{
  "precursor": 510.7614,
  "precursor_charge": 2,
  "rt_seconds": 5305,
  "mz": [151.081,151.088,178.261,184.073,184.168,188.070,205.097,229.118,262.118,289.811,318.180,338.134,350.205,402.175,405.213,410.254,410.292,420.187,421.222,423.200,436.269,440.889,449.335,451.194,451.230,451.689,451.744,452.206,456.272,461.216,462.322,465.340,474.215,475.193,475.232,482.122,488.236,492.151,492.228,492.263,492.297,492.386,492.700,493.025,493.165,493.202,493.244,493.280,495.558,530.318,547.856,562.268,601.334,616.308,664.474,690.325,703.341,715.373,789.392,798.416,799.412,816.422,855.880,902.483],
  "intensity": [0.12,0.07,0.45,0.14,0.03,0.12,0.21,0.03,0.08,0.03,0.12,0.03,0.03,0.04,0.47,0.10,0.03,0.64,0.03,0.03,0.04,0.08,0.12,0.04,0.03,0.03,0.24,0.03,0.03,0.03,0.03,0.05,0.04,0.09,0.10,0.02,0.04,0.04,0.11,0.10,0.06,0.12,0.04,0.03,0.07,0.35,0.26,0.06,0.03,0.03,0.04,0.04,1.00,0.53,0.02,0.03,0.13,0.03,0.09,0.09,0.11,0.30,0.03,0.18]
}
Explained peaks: 205.097 = y1 +W, 318.180 = y2 +L, 405.213 = y3 +S, 601.334 = y5 +PV, 715.373 = y6 +N, 420.187 = b4, 616.308 = b6 +PV, 703.341 = b7 +S, 816.422 = b8 +L, 402.175 = b4-H2O, 798.416 = b8-H2O, 262.118 = internal-FN
Proposed peptides:
1. GTFNPVSLW	99%
Modified residues: none | Elemental formula: C49H69N11O13 | Calculated mass: 1019.5076 Da | Mass error: +0.6 ppm | Explained intensity: 47% | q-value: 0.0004 | Protein match: Branched-chain-amino-acid aminotransferase, cytosolic (BCAT1, P54687) | Residues: 197-205 | Organism: Homo sapiens | Residues the ladder does not order: G1-F3, P5-V6

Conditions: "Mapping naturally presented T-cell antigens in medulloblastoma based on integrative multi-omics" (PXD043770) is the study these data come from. The sample comes from Homo sapiens. Sample conditions: material: brain tumor tissue; clinical group: medulloblastoma; extract: HLA class I immunoprecipitation (W6/32). Peptides analyzed as is, no protease digest. Mass spectrometer Orbitrap Fusion Lumos, fragmentation CID.